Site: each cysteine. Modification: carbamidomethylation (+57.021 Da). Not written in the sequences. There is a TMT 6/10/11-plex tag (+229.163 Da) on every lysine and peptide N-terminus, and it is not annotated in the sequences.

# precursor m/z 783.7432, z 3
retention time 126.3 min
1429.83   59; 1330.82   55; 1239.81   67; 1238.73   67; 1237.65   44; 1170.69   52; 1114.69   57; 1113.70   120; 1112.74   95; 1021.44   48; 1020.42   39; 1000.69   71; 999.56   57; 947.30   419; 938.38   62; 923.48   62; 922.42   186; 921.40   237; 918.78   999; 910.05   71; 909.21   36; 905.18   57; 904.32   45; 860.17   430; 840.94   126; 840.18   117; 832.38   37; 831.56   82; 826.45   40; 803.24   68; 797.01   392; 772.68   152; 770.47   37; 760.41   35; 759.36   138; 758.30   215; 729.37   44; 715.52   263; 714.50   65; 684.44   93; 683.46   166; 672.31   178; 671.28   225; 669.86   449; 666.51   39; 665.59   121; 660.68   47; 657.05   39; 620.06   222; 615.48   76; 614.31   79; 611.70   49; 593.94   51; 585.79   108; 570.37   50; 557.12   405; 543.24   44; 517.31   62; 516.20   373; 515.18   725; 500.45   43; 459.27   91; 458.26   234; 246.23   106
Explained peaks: 246.23 = y(2), 458.26 = y(4), 459.27 = y(4) 13C, 515.18 = y(5), 570.37 = b(3), 614.31 = y(6), 665.59 = b(10)^2, 671.28 = y(7), 683.46 = b(4), 684.44 = b(4) 13C, 758.30 = y(8), 759.36 = y(8) 13C, 770.47 = b(5), 840.18 = b(13)^2, 904.32 = y(9)-NH3, 921.40 = y(9), 947.30 = y(18)^2, 999.56 = b(7), 1020.42 = y(10), 1112.74 = b(8), 1237.65 = y(12)
Sequences that fit:
1. VQLLSDNIGCVYSGVGPDAR, probability 0.99
PTMs: only the fixed ones
Precursor error: +3.4 ppm
Share of listed intensity explained: 36%
Cleavages seen: 14 of 19
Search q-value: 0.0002
From protein: Proteasome subunit alpha type (PAPYR_948, A0ABQ8UUW4)
Location: 65-84
Taxon: Paratrimastix pyriformis
Precursor neutral mass: 2348.208 Da
Order not shown by the fragments: V1-Q2, D6-N7, G9-C10, P17-D18, A19-R20

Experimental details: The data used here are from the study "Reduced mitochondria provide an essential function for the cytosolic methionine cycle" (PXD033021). Organism of origin: Paratrimastix pyriformis. Sample conditions: material: cells; tmt channels: differential centrifugation subcellular fractions (LOPIT). Proteins were cut into peptides with trypsin. Fragmentation by CID; spectra measured on Orbitrap Fusion. Fragments were measured at unit resolution, so match them within 0.5 m/z.